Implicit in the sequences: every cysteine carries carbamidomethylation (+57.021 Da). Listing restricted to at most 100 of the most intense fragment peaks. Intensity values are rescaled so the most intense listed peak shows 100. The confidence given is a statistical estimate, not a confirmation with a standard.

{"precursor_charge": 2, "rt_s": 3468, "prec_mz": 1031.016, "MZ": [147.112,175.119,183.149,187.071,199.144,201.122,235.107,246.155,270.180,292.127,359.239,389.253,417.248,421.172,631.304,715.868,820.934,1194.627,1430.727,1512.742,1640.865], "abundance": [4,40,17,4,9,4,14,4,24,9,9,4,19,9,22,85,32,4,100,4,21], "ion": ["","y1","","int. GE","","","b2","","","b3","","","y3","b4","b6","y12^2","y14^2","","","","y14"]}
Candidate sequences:
- YAGEPIPATECLKDVLER (fairly confident)
Mods: only the fixed ones
Precursor neutral mass: 2060.017 Da
Order not fixed by the main ion series: Y1-A2, P5-I6, P7-V15, L16-E17

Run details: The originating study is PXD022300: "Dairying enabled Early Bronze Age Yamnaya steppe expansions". Ancient dental calculus from individuals of the western Eurasian steppe, from the Eneolithic to the Late Bronze Age, was analysed by shotgun palaeoproteomics. The aim was to detect dietary milk proteins and their animal source, and to test whether dairying began at the start of the Early Bronze Age. Each run is one individual's calculus extract. Recorded for this sample: organism: Homo sapiens; material: dental calculus (ancient). The peptides result from digestion with trypsin. Recorded on Q Exactive HF.